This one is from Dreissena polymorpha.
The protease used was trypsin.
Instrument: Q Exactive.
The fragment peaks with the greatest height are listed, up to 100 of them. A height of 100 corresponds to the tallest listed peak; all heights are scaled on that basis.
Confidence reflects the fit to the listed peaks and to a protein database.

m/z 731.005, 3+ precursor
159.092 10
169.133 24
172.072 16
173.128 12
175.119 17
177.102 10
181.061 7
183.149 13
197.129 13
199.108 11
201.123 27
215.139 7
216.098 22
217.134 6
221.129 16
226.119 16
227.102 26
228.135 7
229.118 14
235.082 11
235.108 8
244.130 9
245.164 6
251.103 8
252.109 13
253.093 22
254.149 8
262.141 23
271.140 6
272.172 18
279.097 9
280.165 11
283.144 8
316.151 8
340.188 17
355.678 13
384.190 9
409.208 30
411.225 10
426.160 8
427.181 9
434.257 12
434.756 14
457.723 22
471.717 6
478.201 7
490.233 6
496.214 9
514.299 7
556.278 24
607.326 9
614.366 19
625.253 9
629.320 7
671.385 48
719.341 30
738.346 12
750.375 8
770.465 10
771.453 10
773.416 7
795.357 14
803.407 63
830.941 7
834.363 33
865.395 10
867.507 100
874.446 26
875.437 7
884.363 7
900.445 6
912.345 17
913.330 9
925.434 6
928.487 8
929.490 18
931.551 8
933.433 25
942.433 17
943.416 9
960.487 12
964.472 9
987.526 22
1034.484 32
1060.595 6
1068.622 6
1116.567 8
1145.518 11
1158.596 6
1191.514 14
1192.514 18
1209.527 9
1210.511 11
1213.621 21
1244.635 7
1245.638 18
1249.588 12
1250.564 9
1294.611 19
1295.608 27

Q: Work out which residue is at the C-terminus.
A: K, that is, lysine.

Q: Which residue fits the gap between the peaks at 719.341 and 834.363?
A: The gap is 115.022, which matches aspartate (D), residue mass 115.027.

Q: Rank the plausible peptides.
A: HDKDELGFSQTVDYFFDK
Certainty: high

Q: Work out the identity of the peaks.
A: 262.14: y2; 409.21: y3; 556.28: y4; 719.34: y5; 834.36: y6; 933.43: y7; 1034.48: y8; 1249.59: y10; 253.09: b2; 496.21: b4; 625.25: b5; 738.35: b6; 795.36: b7; 942.43: b8; 471.72: b8++; 244.13: y2-H2O; 1145.52: y9-NH3; 235.08: b2-H2O; 478.20: b4-H2O; 316.15: int TVD

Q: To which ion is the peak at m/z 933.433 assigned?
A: The ion observed at m/z 933.433 is y7. It represents the last 7 residues (VDYFFDK), charge 1+.

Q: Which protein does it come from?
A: glutamate dehydrogenase [NAD(P)(+)] (DPMN_024306, A0A9D4LPJ0), residues 44 to 61.